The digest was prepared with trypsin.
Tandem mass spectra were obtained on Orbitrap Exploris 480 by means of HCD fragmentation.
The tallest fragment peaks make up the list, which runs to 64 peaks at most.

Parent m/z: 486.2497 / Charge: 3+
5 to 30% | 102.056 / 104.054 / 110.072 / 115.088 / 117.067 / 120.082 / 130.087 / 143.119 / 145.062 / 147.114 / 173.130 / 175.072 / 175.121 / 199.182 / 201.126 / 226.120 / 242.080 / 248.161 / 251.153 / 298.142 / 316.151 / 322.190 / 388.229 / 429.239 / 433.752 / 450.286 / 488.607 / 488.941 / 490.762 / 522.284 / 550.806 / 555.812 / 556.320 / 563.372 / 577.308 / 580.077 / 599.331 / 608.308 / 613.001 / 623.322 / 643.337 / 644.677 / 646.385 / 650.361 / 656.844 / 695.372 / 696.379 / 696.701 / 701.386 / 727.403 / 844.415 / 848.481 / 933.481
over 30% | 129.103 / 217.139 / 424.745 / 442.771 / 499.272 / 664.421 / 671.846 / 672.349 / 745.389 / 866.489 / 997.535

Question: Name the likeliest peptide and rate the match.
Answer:
1) GSDSIMW[Oxidation]TLKFR - 90%
2) GSDSIM[Oxidation]WTLKFR - 10%
The doubt is over which residue is modified.

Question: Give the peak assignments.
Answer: 104.05 [immonium M], 117.07 [a2], 120.08 [immonium F], 145.06 [b2], 175.12 [y1], 242.08 [b3-H2O], 298.14 [int. DSI-H2O], 316.15 [int. DSI], 322.19 [y2], 424.75 [y6-H2O++], 433.75 [y6++], 450.29 [y3], 490.76 [y7-NH3++], 499.27 [y7++], 555.81 [y8++], 563.37 [y4], 599.33 [y9++], 656.84 [y10++], 664.42 [y5], 848.48 [y6-H2O], 866.49 [y6], 997.54 [y7]

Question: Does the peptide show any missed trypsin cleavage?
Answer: 1 in total, after K10.

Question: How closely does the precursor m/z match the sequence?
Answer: The m/z calculates to 486.2466, so the error is +6.3 ppm.

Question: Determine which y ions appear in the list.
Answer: y1, y2, y3, y4, y5, y6, y7, y8, y9 and y10.

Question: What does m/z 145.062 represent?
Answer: The annotation at m/z 145.062 is b2, which stands for the first 2 residues (GS), charge 1+.